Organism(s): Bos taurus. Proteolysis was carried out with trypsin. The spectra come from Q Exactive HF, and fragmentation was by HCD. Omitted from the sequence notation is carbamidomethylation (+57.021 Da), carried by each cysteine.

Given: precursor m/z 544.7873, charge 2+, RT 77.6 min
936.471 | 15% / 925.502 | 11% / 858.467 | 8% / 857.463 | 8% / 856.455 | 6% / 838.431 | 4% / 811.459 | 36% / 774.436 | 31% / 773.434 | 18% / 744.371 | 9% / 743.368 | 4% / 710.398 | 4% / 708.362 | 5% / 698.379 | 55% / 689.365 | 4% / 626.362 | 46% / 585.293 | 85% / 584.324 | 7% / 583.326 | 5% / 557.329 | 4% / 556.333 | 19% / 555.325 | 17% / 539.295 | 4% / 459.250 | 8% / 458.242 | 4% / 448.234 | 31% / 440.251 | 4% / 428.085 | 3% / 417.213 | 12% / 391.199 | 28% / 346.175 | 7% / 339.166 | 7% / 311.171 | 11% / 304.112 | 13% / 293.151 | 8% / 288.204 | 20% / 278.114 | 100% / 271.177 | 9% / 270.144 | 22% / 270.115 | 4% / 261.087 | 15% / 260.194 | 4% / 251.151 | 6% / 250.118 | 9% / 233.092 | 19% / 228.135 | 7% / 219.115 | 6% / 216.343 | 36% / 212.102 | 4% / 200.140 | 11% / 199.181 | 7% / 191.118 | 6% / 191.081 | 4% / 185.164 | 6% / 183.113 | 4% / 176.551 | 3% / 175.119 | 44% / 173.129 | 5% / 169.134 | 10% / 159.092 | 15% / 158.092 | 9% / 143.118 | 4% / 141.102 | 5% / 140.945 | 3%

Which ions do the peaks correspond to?
y1-NH3 (158.092) | y1 (175.119) | int. NL-CO (200.140) | int. NL (228.135) | a2 (250.118) | int. LH (251.151) | b2-NH3 (261.087) | y2-NH3 (271.177) | b2 (278.114) | y2 (288.204) | y4²⁺ (293.151) | b3 (391.199) | y3 (448.234) | y4 (585.293) | y5 (698.379) | y6 (811.459) | y7 (925.502)

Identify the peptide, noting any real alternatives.
YNLLHCLR
Certainty: 99%